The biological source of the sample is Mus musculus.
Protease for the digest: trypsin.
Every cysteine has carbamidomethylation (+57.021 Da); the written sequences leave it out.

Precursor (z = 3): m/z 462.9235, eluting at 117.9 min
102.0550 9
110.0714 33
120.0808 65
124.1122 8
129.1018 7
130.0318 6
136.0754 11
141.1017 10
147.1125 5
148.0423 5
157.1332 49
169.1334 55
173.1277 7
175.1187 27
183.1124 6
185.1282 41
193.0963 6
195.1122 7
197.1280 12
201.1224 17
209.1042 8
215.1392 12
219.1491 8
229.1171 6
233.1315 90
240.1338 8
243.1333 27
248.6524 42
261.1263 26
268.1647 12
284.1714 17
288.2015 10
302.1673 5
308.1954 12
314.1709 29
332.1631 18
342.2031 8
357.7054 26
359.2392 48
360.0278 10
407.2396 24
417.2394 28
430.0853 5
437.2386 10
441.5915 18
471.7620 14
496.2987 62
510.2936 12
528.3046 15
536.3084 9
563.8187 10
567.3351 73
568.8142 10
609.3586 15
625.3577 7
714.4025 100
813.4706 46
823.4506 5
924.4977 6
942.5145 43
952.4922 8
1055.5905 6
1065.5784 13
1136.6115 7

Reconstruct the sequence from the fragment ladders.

Precursor record: m/z 462.9235 | charge 3+ | neutral mass 1385.749 Da.

y series, read from the C-terminus, beginning at water plus a proton (19.018):
y1 175.1187: +156.1009 = R
y2 288.2015: +113.0828 = L/I
y3 359.2392: +71.0377 = A
y4 496.2987: +137.0595 = H
y5 567.3351: +71.0364 = A
y6 714.4025: +147.0674 = F
y7 813.4706: +99.0681 = V
y8 942.5145: +129.0439 = E
y9 1055.5905: +113.0760 = L/I
From the last y ion up to MH+: 331.17 = a gap, not read here

b series, N-terminal end first, starting from the mass of a proton (1.007):
b2 261.1263: +260.1190 = a gap (could be L/I + M(+15.99), or P + Y, in either order)
b3 332.1631: +71.0368 = A

Combined: [260.1190 Da]ALEVFAHALR. These steps give only the mass of each gap. Any L could be I.

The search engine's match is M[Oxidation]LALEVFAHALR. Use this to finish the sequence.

M[Oxidation]L accounts for the 260.1190 gap (calc. 260.119).
Its calculated mass is 1385.749 Da, and the precursor gives 1385.749.

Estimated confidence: 99%
Ion assignments: y(1) (175.1187); y(2) (288.2015); y(3) (359.2392); y(4) (496.2987); y(4)++ (248.6524); y(5) (567.3351); y(5)++ (284.1714); y(6) (714.4025); y(6)++ (357.7054); y(7) (813.4706); y(7)++ (407.2396); y(8) (942.5145); y(8)++ (471.7620); y(9) (1055.5905); y(9)++ (528.3046); y(10)++ (563.8187); b(2) (261.1263); b(3) (332.1631); y(8)-H2O (924.4977); b(2)-CH4SO (197.1280); b(3)-CH4SO (268.1647); b(5)-CH4SO (510.2936); b(6)-CH4SO (609.3586); a(2) (233.1315); prec-CH4SO+++ (441.5915); int(LA-CO) (157.1332); int(LA) (185.1282); int(EV-CO) (201.1224); int(AH) (209.1042); int(LE-CO) (215.1392); int(EV) (229.1171); int(LE) (243.1333); int(ALE) (314.1709); int(LEV) (342.2031); imm(E) (102.0550); imm(H) (110.0714); imm(F) (120.0808)